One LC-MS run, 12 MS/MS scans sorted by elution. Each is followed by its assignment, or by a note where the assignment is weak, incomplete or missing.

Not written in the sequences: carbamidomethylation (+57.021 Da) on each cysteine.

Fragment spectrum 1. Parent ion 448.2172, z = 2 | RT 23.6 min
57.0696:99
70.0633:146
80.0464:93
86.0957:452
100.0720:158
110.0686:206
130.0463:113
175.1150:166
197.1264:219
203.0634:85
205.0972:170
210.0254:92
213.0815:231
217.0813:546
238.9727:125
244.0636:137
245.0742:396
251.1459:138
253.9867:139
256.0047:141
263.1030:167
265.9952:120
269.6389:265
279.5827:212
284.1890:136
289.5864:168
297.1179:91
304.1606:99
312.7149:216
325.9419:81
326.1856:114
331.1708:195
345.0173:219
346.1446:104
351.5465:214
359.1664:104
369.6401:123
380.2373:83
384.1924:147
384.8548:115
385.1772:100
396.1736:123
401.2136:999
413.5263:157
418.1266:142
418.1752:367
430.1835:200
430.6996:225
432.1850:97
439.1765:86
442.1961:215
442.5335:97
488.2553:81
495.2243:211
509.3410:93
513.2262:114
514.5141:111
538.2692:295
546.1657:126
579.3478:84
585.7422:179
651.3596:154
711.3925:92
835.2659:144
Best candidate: DELHPER, probability 85% / another sequence or form, probability 15%
Mass error: +0.3 ppm | Cleavages seen: 4 of 6 | Order not fixed by the main ion series: D1-E2, E6-R7
Marked peaks:
57.0696:99 [?]
70.0633:146 [Imm-P]
80.0464:93 [?]
86.0957:452 [Imm-L/I]
100.0720:158 [?]
110.0686:206 [Imm-H]
130.0463:113 [?]
175.1150:166 [?]
197.1264:219 [?]
203.0634:85 [?]
205.0972:170 [?]
210.0254:92 [?]
213.0815:231 [?]
217.0813:546 [a2]
238.9727:125 [?]
244.0636:137 [?]
245.0742:396 [b2]
251.1459:138 [?]
253.9867:139 [?]
256.0047:141 [?]
263.1030:167 [?]
265.9952:120 [?]
269.6389:265 [y4++]
279.5827:212 [?]
284.1890:136 [?]
289.5864:168 [?]
297.1179:91 [?]
304.1606:99 [y2]
312.7149:216 [?]
325.9419:81 [?]
326.1856:114 [y5++]
331.1708:195 [?]
345.0173:219 [?]
346.1446:104 [?]
351.5465:214 [?]
359.1664:104 [?]
369.6401:123 [?]
380.2373:83 [?]
384.1924:147 [y3-NH3]
384.8548:115 [?]
385.1772:100 [?]
396.1736:123 [?]
401.2136:999 [y3]
413.5263:157 [?]
418.1266:142 [?]
418.1752:367 [?]
430.1835:200 [?]
430.6996:225 [?]
432.1850:97 [?]
439.1765:86 [?]
442.1961:215 [?]
442.5335:97 [?]
488.2553:81 [?]
495.2243:211 [b4]
509.3410:93 [?]
513.2262:114 [?]
514.5141:111 [?]
538.2692:295 [y4]
546.1657:126 [?]
579.3478:84 [?]
585.7422:179 [?]
651.3596:154 [y5]
711.3925:92 [?]
835.2659:144 [?]

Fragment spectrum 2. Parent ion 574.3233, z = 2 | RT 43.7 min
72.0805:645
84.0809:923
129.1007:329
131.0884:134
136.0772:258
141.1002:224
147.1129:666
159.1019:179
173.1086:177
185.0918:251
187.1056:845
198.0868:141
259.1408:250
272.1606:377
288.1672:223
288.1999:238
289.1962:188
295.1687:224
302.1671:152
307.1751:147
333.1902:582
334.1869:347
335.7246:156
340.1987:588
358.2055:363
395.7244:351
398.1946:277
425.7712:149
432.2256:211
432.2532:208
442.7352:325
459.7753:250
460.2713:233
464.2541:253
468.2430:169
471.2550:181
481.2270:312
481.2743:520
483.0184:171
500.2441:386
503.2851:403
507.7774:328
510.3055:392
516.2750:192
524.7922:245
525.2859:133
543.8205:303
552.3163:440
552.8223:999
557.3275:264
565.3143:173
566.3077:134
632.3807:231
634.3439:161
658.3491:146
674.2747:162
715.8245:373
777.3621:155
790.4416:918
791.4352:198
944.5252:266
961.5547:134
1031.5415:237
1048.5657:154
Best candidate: VSK[Carbamyl]GTTVVWK, probability 90%
Mass error: -6.7 ppm | Cleavages seen: 7 of 9 | Order not fixed by the main ion series: G4-T5, T6-V7
Marked peaks:
72.0805:645 [Imm-V]
84.0809:923 [Imm-K-NH3]
129.1007:329 [y1-H2O]
131.0884:134 [?]
136.0772:258 [?]
141.1002:224 [?]
147.1129:666 [y1]
159.1019:179 [?]
173.1086:177 [?]
185.0918:251 [?]
187.1056:845 [b2]
198.0868:141 [?]
259.1408:250 [?]
272.1606:377 [?]
288.1672:223 [?]
288.1999:238 [?]
289.1962:188 [?]
295.1687:224 [?]
302.1671:152 [TTV internal]
307.1751:147 [?]
333.1902:582 [y2]
334.1869:347 [?]
335.7246:156 [?]
340.1987:588 [b3-H2O]
358.2055:363 [b3]
395.7244:351 [y7++]
398.1946:277 [b4-NH3]
425.7712:149 [?]
432.2256:211 [?]
432.2532:208 [y3]
442.7352:325 [?]
459.7753:250 [?]
460.2713:233 [?]
464.2541:253 [?]
468.2430:169 [?]
471.2550:181 [?]
481.2270:312 [?]
481.2743:520 [y8++]
483.0184:171 [?]
500.2441:386 [?]
503.2851:403 [?]
507.7774:328 [?]
510.3055:392 [?]
516.2750:192 [b5]
524.7922:245 [y9++]
525.2859:133 [?]
543.8205:303 [?]
552.3163:440 [?]
552.8223:999 [?]
557.3275:264 [?]
565.3143:173 [p-H2O++]
566.3077:134 [?]
632.3807:231 [y5]
634.3439:161 [?]
658.3491:146 [?]
674.2747:162 [?]
715.8245:373 [?]
777.3621:155 [?]
790.4416:918 [y7]
791.4352:198 [?]
944.5252:266 [y8-NH3]
961.5547:134 [y8]
1031.5415:237 [y9-NH3]
1048.5657:154 [y9]

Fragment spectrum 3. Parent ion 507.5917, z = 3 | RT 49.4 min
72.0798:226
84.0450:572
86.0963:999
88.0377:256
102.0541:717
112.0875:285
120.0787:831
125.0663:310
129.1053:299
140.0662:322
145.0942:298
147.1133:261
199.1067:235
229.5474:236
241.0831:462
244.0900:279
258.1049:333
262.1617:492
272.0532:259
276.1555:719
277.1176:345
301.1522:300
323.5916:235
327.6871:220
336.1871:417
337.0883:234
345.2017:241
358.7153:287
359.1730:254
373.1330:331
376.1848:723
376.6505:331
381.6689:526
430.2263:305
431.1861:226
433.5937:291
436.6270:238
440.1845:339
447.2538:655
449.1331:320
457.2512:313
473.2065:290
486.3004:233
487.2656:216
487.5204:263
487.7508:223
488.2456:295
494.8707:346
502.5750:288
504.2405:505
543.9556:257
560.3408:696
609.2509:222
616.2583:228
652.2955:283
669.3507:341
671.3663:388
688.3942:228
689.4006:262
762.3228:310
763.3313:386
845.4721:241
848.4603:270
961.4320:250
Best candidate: FLDQEEAQLK[Carbamyl]EK, probability 85% / FLDQEEAQLKEK[Carbamyl], probability 5%
Same sequence; the site is what is uncertain.
Mass error: +0.9 ppm | Cleavages seen: 8 of 11 | Order not fixed by the main ion series: F1-D3
Marked peaks for the first candidate:
72.0798:226 [?]
84.0450:572 [Imm-E-H2O]
86.0963:999 [Imm-L/I]
88.0377:256 [Imm-D]
102.0541:717 [Imm-E]
112.0875:285 [?]
120.0787:831 [Imm-F]
125.0663:310 [?]
129.1053:299 [?]
140.0662:322 [?]
145.0942:298 [?]
147.1133:261 [y1]
199.1067:235 [?]
229.5474:236 [?]
241.0831:462 [?]
244.0900:279 [?]
258.1049:333 [?]
262.1617:492 [?]
272.0532:259 [?]
276.1555:719 [y2]
277.1176:345 [?]
301.1522:300 [?]
323.5916:235 [?]
327.6871:220 [?]
336.1871:417 [y5-NH3++]
337.0883:234 [?]
345.2017:241 [?]
358.7153:287 [?]
359.1730:254 [?]
373.1330:331 [DQE internal]
376.1848:723 [b3]
376.6505:331 [?]
381.6689:526 [?]
430.2263:305 [y3-NH3]
431.1861:226 [?]
433.5937:291 [?]
436.6270:238 [?]
440.1845:339 [?]
447.2538:655 [y3]
449.1331:320 [?]
457.2512:313 [?]
473.2065:290 [?]
486.3004:233 [?]
487.2656:216 [?]
487.5204:263 [?]
487.7508:223 [?]
488.2456:295 [?]
494.8707:346 [?]
502.5750:288 [?]
504.2405:505 [b4]
543.9556:257 [?]
560.3408:696 [y4]
609.2509:222 [?]
616.2583:228 [b5-NH3]
652.2955:283 [?]
669.3507:341 [?]
671.3663:388 [y5-NH3]
688.3942:228 [y5]
689.4006:262 [?]
762.3228:310 [b6]
763.3313:386 [?]
845.4721:241 [?]
848.4603:270 [?]
961.4320:250 [b8]

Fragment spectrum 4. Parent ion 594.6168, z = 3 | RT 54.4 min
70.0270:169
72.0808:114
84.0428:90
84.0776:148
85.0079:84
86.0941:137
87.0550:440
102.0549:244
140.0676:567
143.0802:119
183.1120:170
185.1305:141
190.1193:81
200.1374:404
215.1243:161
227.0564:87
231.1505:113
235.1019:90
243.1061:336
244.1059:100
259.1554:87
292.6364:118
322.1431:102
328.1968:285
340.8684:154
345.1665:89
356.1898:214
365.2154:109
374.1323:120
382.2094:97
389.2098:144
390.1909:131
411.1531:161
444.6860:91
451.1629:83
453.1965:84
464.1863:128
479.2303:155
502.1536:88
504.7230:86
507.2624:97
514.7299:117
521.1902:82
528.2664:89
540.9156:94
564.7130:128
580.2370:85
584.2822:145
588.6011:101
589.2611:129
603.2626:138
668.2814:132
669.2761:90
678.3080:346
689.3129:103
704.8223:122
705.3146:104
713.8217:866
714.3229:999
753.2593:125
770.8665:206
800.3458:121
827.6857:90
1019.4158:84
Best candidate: not identified

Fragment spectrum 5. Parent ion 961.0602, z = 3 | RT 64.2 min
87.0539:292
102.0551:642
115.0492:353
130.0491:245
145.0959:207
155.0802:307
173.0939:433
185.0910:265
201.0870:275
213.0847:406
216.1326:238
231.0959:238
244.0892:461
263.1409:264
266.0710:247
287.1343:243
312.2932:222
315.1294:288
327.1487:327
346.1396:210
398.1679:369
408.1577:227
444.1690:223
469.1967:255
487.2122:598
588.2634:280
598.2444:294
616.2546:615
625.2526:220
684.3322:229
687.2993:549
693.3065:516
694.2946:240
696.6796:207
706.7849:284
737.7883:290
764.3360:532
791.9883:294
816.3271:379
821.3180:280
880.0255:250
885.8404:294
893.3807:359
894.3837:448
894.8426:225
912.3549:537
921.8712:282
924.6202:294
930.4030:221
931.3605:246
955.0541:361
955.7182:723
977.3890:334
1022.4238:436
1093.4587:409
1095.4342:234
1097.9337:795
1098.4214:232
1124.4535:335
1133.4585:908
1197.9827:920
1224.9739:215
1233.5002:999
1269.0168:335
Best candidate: GGETAAEAELEGEYETEAEEAGEESGSK with a sodium ion in place of a proton (+21.982 Da) (unlocalised), probability 90%
Marked peaks:
87.0539:292 [a2]
102.0551:642 [Imm-E]
115.0492:353 [b2]
130.0491:245 [?]
145.0959:207 [?]
155.0802:307 [?]
173.0939:433 [?]
185.0910:265 [?]
201.0870:275 [AE internal]
213.0847:406 [ET-H2O internal]
216.1326:238 [y2-H2O]
231.0959:238 [ET internal]
244.0892:461 [b3]
263.1409:264 [?]
266.0710:247 [?]
287.1343:243 [?]
312.2932:222 [?]
315.1294:288 [?]
327.1487:327 [?]
346.1396:210 [?]
398.1679:369 [b5-H2O]
408.1577:227 [?]
444.1690:223 [?]
469.1967:255 [b6-H2O]
487.2122:598 [b6]
588.2634:280 [a7]
598.2444:294 [b7-H2O]
616.2546:615 [b7]
625.2526:220 [?]
684.3322:229 [?]
687.2993:549 [b8]
693.3065:516 [y7]
694.2946:240 [?]
696.6796:207 [?]
706.7849:284 [?]
737.7883:290 [y14++]
764.3360:532 [y8]
791.9883:294 [?]
816.3271:379 [b9]
821.3180:280 [?]
880.0255:250 [y25+++]
885.8404:294 [?]
893.3807:359 [y9]
894.3837:448 [?]
894.8426:225 [?]
912.3549:537 [y17++]
921.8712:282 [?]
924.6202:294 [?]
930.4030:221 [?]
931.3605:246 [?]
955.0541:361 [p-H2O+++]
955.7182:723 [?]
977.3890:334 [?]
1022.4238:436 [y10]
1093.4587:409 [y11]
1095.4342:234 [?]
1097.9337:795 [y20++]
1098.4214:232 [?]
1124.4535:335 [y21-H2O++]
1133.4585:908 [y21++]
1197.9827:920 [y22++]
1224.9739:215 [y23-NH3++]
1233.5002:999 [y23++]
1269.0168:335 [y24++]

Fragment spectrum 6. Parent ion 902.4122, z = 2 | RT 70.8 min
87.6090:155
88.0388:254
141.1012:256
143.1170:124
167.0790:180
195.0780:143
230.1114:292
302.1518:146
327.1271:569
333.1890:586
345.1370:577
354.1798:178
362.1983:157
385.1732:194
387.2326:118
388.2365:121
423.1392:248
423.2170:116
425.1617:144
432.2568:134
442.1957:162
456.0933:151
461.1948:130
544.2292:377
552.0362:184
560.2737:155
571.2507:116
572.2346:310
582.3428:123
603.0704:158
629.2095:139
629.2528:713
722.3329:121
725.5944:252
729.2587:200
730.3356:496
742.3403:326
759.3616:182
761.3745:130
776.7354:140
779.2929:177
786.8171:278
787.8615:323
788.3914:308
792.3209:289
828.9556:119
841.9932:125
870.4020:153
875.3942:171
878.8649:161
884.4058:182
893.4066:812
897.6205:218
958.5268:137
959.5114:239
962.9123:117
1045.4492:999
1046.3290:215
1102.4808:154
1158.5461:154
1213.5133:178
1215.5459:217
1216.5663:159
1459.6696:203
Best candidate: QTDPFGLN[Deamidated]GDYYVGTR, probability 70% / another sequence or form, probability 30%
Marked peaks:
87.6090:155 [?]
88.0388:254 [Imm-D]
141.1012:256 [?]
143.1170:124 [?]
167.0790:180 [?]
195.0780:143 [?]
230.1114:292 [b2]
302.1518:146 [?]
327.1271:569 [b3-H2O]
333.1890:586 [y3]
345.1370:577 [b3]
354.1798:178 [?]
362.1983:157 [?]
385.1732:194 [?]
387.2326:118 [?]
388.2365:121 [?]
423.1392:248 [?]
423.2170:116 [?]
425.1617:144 [b4-NH3]
432.2568:134 [y4]
442.1957:162 [b4]
456.0933:151 [?]
461.1948:130 [?]
544.2292:377 [?]
552.0362:184 [?]
560.2737:155 [?]
571.2507:116 [b5-H2O]
572.2346:310 [b5-NH3]
582.3428:123 [?]
603.0704:158 [?]
629.2095:139 [?]
629.2528:713 [b6-NH3]
722.3329:121 [?]
725.5944:252 [?]
729.2587:200 [?]
730.3356:496 [y13++]
742.3403:326 [b7-NH3]
759.3616:182 [b7]
761.3745:130 [?]
776.7354:140 [?]
779.2929:177 [?]
786.8171:278 [?]
787.8615:323 [y14++]
788.3914:308 [?]
792.3209:289 [?]
828.9556:119 [?]
841.9932:125 [?]
870.4020:153 [?]
875.3942:171 [?]
878.8649:161 [?]
884.4058:182 [?]
893.4066:812 [p-H2O++]
897.6205:218 [?]
958.5268:137 [?]
959.5114:239 [?]
962.9123:117 [?]
1045.4492:999 [y9]
1046.3290:215 [?]
1102.4808:154 [?]
1158.5461:154 [y10]
1213.5133:178 [?]
1215.5459:217 [y11]
1216.5663:159 [?]
1459.6696:203 [y13]

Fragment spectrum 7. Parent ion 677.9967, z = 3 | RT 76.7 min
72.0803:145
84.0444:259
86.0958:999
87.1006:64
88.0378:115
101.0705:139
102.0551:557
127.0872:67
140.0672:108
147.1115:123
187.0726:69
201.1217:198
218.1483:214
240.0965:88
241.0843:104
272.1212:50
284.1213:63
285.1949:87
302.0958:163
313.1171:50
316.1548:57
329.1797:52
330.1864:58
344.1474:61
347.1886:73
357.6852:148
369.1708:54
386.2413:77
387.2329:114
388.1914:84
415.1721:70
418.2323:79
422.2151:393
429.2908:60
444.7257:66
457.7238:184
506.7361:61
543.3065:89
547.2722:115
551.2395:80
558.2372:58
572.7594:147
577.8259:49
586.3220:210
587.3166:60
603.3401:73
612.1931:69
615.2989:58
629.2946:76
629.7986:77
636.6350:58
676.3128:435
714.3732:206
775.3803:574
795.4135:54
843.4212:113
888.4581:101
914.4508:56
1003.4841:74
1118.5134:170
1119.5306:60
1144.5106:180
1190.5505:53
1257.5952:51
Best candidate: [Carbamyl]-IKTAEQEADDIVEEAEAK, probability 80% / another sequence or form, probability 20%
Marked peaks:
72.0803:145 [Imm-V]
84.0444:259 [Imm-E-H2O]
86.0958:999 [Imm-L/I]
87.1006:64 [Imm-L/I 13C]
88.0378:115 [Imm-D]
101.0705:139 [Imm-Q]
102.0551:557 [Imm-E]
127.0872:67 [?]
140.0672:108 [?]
147.1115:123 [y1]
187.0726:69 [AD internal]
201.1217:198 [y2-NH3]
218.1483:214 [y2]
240.0965:88 [?]
241.0843:104 [?]
272.1212:50 [AEA internal]
284.1213:63 [?]
285.1949:87 [b2]
302.0958:163 [ADD internal]
313.1171:50 [?]
316.1548:57 [?]
329.1797:52 [y3-H2O]
330.1864:58 [?]
344.1474:61 [?]
347.1886:73 [y3]
357.6852:148 [?]
369.1708:54 [?]
386.2413:77 [b3]
387.2329:114 [?]
388.1914:84 [y7++]
415.1721:70 [?]
418.2323:79 [y4]
422.2151:393 [b7++]
429.2908:60 [?]
444.7257:66 [?]
457.7238:184 [b8++]
506.7361:61 [b9-NH3++]
543.3065:89 [?]
547.2722:115 [y5]
551.2395:80 [?]
558.2372:58 [?]
572.7594:147 [b10++]
577.8259:49 [?]
586.3220:210 [b5]
587.3166:60 [?]
603.3401:73 [?]
612.1931:69 [?]
615.2989:58 [?]
629.2946:76 [b11++]
629.7986:77 [b11++ 13C]
636.6350:58 [?]
676.3128:435 [y6]
714.3732:206 [b6]
775.3803:574 [y7]
795.4135:54 [?]
843.4212:113 [b7]
888.4581:101 [y8]
914.4508:56 [b8]
1003.4841:74 [y9]
1118.5134:170 [y10]
1119.5306:60 [?]
1144.5106:180 [b10]
1190.5505:53 [?]
1257.5952:51 [b11]

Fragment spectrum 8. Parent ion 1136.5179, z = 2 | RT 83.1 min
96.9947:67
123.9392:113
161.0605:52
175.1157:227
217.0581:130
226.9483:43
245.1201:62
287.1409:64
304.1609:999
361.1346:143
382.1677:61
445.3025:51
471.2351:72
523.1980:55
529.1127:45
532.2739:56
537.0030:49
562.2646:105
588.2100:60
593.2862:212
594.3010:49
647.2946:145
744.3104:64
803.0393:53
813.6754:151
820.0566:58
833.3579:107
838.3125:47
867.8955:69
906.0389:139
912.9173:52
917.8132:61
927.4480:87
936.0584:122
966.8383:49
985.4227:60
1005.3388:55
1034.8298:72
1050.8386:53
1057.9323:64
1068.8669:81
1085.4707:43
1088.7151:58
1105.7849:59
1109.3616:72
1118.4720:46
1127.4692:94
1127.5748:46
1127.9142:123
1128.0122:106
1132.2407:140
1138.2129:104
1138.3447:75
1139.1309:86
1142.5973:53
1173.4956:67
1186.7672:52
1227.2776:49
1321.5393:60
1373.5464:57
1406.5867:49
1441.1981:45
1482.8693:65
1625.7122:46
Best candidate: VVGLSDGELVFEGDADDLDER with a sodium ion in place of a proton (+21.982 Da) (unlocalised), probability 40% / another sequence or form, probability 60%
Marked peaks:
96.9947:67 [?]
123.9392:113 [?]
161.0605:52 [?]
175.1157:227 [y1]
217.0581:130 [?]
226.9483:43 [?]
245.1201:62 [?]
287.1409:64 [?]
304.1609:999 [y2]
361.1346:143 [?]
382.1677:61 [?]
445.3025:51 [?]
471.2351:72 [?]
523.1980:55 [?]
529.1127:45 [?]
532.2739:56 [y4]
537.0030:49 [?]
562.2646:105 [?]
588.2100:60 [?]
593.2862:212 [b6]
594.3010:49 [?]
647.2946:145 [y5]
744.3104:64 [y6-H2O]
803.0393:53 [?]
813.6754:151 [?]
820.0566:58 [?]
833.3579:107 [y7]
838.3125:47 [?]
867.8955:69 [?]
906.0389:139 [?]
912.9173:52 [?]
917.8132:61 [?]
927.4480:87 [?]
936.0584:122 [?]
966.8383:49 [?]
985.4227:60 [?]
1005.3388:55 [?]
1034.8298:72 [?]
1050.8386:53 [?]
1057.9323:64 [?]
1068.8669:81 [?]
1085.4707:43 [?]
1088.7151:58 [?]
1105.7849:59 [?]
1109.3616:72 [?]
1118.4720:46 [?]
1127.4692:94 [?]
1127.5748:46 [?]
1127.9142:123 [?]
1128.0122:106 [p-NH3++]
1132.2407:140 [?]
1138.2129:104 [?]
1138.3447:75 [?]
1139.1309:86 [?]
1142.5973:53 [?]
1173.4956:67 [?]
1186.7672:52 [?]
1227.2776:49 [?]
1321.5393:60 [?]
1373.5464:57 [?]
1406.5867:49 [?]
1441.1981:45 [?]
1482.8693:65 [?]
1625.7122:46 [b16]

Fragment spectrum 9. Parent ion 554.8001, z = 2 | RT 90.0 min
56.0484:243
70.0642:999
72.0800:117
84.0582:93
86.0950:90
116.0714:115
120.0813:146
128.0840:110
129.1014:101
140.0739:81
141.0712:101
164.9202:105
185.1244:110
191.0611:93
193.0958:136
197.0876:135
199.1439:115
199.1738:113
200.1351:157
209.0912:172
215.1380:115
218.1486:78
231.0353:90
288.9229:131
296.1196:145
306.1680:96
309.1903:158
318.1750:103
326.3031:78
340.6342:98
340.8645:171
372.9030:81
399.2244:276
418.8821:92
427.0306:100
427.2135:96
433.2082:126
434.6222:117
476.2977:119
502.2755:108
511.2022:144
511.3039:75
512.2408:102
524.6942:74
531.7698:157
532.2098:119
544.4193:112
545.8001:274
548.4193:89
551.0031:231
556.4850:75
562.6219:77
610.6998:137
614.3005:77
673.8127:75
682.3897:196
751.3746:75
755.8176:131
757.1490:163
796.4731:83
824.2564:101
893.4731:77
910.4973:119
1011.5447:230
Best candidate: PTDIFGFLAK, probability 50% / another sequence or form, probability 50%
Marked peaks:
56.0484:243 [?]
70.0642:999 [Imm-P]
72.0800:117 [?]
84.0582:93 [?]
86.0950:90 [Imm-L/I]
116.0714:115 [?]
120.0813:146 [Imm-F]
128.0840:110 [?]
129.1014:101 [y1-H2O]
140.0739:81 [?]
141.0712:101 [?]
164.9202:105 [?]
185.1244:110 [?]
191.0611:93 [?]
193.0958:136 [?]
197.0876:135 [?]
199.1439:115 [?]
199.1738:113 [?]
200.1351:157 [?]
209.0912:172 [?]
215.1380:115 [?]
218.1486:78 [y2]
231.0353:90 [?]
288.9229:131 [?]
296.1196:145 [b3-H2O]
306.1680:96 [?]
309.1903:158 [?]
318.1750:103 [?]
326.3031:78 [?]
340.6342:98 [?]
340.8645:171 [?]
372.9030:81 [?]
399.2244:276 [a4]
418.8821:92 [?]
427.0306:100 [?]
427.2135:96 [b4]
433.2082:126 [DIFG internal]
434.6222:117 [?]
476.2977:119 [?]
502.2755:108 [?]
511.2022:144 [?]
511.3039:75 [?]
512.2408:102 [?]
524.6942:74 [?]
531.7698:157 [?]
532.2098:119 [?]
544.4193:112 [?]
545.8001:274 [p-H2O++]
548.4193:89 [?]
551.0031:231 [?]
556.4850:75 [?]
562.6219:77 [?]
610.6998:137 [?]
614.3005:77 [?]
673.8127:75 [?]
682.3897:196 [y6]
751.3746:75 [?]
755.8176:131 [?]
757.1490:163 [?]
796.4731:83 [?]
824.2564:101 [?]
893.4731:77 [y8-NH3]
910.4973:119 [y8]
1011.5447:230 [y9]

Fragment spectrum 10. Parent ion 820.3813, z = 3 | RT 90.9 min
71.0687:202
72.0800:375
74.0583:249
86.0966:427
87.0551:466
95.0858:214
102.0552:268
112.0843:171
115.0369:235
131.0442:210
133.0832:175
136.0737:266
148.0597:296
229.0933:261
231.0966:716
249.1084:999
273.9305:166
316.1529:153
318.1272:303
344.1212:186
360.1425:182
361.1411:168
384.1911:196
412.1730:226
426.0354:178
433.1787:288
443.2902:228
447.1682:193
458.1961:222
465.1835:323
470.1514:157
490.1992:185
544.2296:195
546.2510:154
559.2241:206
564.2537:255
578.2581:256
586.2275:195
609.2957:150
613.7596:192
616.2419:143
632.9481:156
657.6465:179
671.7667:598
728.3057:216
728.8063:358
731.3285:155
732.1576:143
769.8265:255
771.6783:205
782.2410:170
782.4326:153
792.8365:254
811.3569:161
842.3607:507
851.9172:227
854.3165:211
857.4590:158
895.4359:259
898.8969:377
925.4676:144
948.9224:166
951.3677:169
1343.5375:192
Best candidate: no peptide assigned

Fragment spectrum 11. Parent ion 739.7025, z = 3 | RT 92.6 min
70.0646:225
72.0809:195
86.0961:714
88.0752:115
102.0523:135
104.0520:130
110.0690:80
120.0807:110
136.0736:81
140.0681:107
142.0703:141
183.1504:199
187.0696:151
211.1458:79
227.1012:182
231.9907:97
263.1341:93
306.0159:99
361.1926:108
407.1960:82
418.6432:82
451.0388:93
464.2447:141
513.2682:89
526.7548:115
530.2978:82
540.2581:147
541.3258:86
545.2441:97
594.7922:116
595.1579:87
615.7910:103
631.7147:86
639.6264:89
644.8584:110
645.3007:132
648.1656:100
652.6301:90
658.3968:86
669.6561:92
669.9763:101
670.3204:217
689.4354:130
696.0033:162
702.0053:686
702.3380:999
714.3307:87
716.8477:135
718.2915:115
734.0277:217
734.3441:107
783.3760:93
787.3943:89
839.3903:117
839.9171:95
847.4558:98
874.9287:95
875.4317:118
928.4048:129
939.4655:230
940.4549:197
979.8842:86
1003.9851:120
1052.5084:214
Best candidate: LPEEAIHLFDAATGEALQNR + a sodium ion in place of a proton (+21.982 Da) (site open), probability 40% / another sequence or form, probability 60%
Marked peaks:
70.0646:225 [Imm-P]
72.0809:195 [?]
86.0961:714 [Imm-L/I]
88.0752:115 [?]
102.0523:135 [?]
104.0520:130 [?]
110.0690:80 [Imm-H]
120.0807:110 [Imm-F]
136.0736:81 [?]
140.0681:107 [?]
142.0703:141 [?]
183.1504:199 [a2]
187.0696:151 [?]
211.1458:79 [b2]
227.1012:182 [?]
231.9907:97 [?]
263.1341:93 [?]
306.0159:99 [?]
361.1926:108 [?]
407.1960:82 [?]
418.6432:82 [?]
451.0388:93 [?]
464.2447:141 [?]
513.2682:89 [y4-NH3]
526.7548:115 [?]
530.2978:82 [y4]
540.2581:147 [b5]
541.3258:86 [?]
545.2441:97 [?]
594.7922:116 [?]
595.1579:87 [?]
615.7910:103 [?]
631.7147:86 [?]
639.6264:89 [?]
644.8584:110 [?]
645.3007:132 [?]
648.1656:100 [?]
652.6301:90 [?]
658.3968:86 [?]
669.6561:92 [y18+++]
669.9763:101 [?]
670.3204:217 [?]
689.4354:130 [?]
696.0033:162 [?]
702.0053:686 [y19+++]
702.3380:999 [y19+++ 13C]
714.3307:87 [?]
716.8477:135 [?]
718.2915:115 [?]
734.0277:217 [p-NH3+++]
734.3441:107 [?]
783.3760:93 [?]
787.3943:89 [y7]
839.3903:117 [?]
839.9171:95 [?]
847.4558:98 [?]
874.9287:95 [y16++]
875.4317:118 [y16++ 13C]
928.4048:129 [?]
939.4655:230 [y17++]
940.4549:197 [?]
979.8842:86 [?]
1003.9851:120 [y18++]
1052.5084:214 [y19++]

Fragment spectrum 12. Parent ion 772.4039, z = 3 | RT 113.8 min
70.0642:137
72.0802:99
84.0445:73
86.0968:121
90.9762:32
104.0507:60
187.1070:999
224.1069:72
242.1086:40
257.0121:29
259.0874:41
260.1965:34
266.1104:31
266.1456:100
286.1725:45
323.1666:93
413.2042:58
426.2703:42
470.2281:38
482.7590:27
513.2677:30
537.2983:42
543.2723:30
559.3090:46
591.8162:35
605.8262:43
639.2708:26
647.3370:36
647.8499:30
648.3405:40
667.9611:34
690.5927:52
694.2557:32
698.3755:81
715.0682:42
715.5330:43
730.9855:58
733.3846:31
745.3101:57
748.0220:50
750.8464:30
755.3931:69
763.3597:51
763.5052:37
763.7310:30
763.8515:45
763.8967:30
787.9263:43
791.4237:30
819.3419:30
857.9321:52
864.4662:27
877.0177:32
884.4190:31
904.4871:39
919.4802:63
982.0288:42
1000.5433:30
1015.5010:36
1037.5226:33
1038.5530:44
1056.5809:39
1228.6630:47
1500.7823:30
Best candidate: GPLNIDSIFVK[Carbamyl]TTMGPSVEVPA, probability 30% / [Carbamyl]-GPLNIDSIFVKTTMGPSVEVPA, probability 5% / another sequence or form, probability 65%
Same sequence; the site is what is uncertain.
Marked peaks for the first candidate:
70.0642:137 [Imm-P]
72.0802:99 [Imm-V]
84.0445:73 [Imm-E-H2O]
86.0968:121 [Imm-L/I]
90.9762:32 [?]
104.0507:60 [Imm-M]
187.1070:999 [y2]
224.1069:72 [?]
242.1086:40 [?]
257.0121:29 [?]
259.0874:41 [?]
260.1965:34 [?]
266.1104:31 [?]
266.1456:100 [?]
286.1725:45 [y3]
323.1666:93 [?]
413.2042:58 [PSVE internal]
426.2703:42 [?]
470.2281:38 [?]
482.7590:27 [?]
513.2677:30 [?]
537.2983:42 [?]
543.2723:30 [?]
559.3090:46 [?]
591.8162:35 [?]
605.8262:43 [b11-NH3++]
639.2708:26 [?]
647.3370:36 [?]
647.8499:30 [?]
648.3405:40 [?]
667.9611:34 [?]
690.5927:52 [?]
694.2557:32 [?]
698.3755:81 [y7]
715.0682:42 [?]
715.5330:43 [?]
730.9855:58 [?]
733.3846:31 [?]
745.3101:57 [?]
748.0220:50 [?]
750.8464:30 [?]
755.3931:69 [y8]
763.3597:51 [?]
763.5052:37 [?]
763.7310:30 [?]
763.8515:45 [?]
763.8967:30 [?]
787.9263:43 [?]
791.4237:30 [?]
819.3419:30 [?]
857.9321:52 [b16++]
864.4662:27 [?]
877.0177:32 [?]
884.4190:31 [?]
904.4871:39 [?]
919.4802:63 [?]
982.0288:42 [?]
1000.5433:30 [?]
1015.5010:36 [b19++]
1037.5226:33 [?]
1038.5530:44 [b10-H2O]
1056.5809:39 [b10]
1228.6630:47 [?]
1500.7823:30 [?]

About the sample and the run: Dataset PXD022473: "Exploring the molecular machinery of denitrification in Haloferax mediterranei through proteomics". Species: Haloferax mediterranei ATCC 33500. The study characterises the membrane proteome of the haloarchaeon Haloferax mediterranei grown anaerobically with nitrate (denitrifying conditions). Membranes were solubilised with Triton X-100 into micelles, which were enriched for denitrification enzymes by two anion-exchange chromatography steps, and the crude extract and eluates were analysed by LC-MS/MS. Digested with trypsin. These are CID spectra.